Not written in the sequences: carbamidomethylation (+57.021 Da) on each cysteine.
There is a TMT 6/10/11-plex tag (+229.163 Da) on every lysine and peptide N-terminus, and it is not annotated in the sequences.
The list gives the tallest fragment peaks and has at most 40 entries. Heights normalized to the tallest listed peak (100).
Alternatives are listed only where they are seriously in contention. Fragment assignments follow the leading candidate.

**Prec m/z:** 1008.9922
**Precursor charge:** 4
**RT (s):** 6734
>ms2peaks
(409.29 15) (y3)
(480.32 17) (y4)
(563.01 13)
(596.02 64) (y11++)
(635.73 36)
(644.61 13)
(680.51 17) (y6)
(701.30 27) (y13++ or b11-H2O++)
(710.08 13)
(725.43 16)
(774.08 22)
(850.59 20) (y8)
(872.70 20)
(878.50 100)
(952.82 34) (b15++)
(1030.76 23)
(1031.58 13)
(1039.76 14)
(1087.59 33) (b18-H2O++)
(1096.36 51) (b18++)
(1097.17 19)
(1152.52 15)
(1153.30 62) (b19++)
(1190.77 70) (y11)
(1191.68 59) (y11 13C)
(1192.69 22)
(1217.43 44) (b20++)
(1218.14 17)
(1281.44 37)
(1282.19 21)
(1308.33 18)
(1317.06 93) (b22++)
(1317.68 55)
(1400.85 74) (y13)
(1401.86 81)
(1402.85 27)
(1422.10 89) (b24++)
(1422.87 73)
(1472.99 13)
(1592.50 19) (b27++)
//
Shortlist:
#1 AQNN(+0.98)SAHGDYMQNNESSLIEQAPIPQDGLTVAPHR (30%)
#2 AQN(+0.98)NSAHGDYMQNNESSLIEQAPIPQDGLTVAPHR (30%)
#3 AQ(+0.98)NNSAHGDYMQNNESSLIEQAPIPQDGLTVAPHR (15%)
#4 AQNNSAHGDYMQNN(+0.98)ESSLIEQAPIPQDGLTVAPHR (10%)
Positional isomers that this scan does not fully resolve.
Observed mass: 4031.940 Da

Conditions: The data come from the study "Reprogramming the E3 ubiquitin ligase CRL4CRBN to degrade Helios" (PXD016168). The sample was sourced from Homo sapiens. The sample: run type: fraction series; strain: Jurkat; material: cells; health: T-cell acute lymphoblastic leukemia cell line; time: 4 hours; tmt channels: vehicle (DMSO) x3, ALV1 1 µM, ALV2 1 µM; fraction: 17. Protease used: trypsin. The mass spectrometer used was Orbitrap Fusion Lumos, with CID as the fragmentation method. Expect fragment mass errors of up to 0.5 m/z.